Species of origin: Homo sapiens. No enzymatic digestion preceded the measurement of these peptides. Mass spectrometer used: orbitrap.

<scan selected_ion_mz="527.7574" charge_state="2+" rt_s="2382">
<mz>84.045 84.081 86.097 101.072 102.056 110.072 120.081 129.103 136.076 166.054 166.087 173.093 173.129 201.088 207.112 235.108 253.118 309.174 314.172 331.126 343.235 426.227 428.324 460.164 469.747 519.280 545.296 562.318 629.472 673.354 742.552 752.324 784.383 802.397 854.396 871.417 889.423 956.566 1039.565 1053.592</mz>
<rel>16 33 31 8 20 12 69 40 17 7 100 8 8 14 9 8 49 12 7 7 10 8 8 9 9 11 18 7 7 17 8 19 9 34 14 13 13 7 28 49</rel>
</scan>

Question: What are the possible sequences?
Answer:
1) KTISDQESF	very strong, 99%

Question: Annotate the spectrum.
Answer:
84.045	immonium E-H2O
84.081	immonium K-NH3
86.097	immonium L/I
101.072	immonium Q
102.056	immonium E
120.081	immonium F
166.087	y1
235.108	y2-H2O
253.118	y2
331.126	internal SDQ
343.235	b3
545.296	b5
673.354	b6
784.383	b7-H2O
802.397	b7
871.417	b8-H2O
889.423	b8

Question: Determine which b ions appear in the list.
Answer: b3, b5, b6, b7 and b8.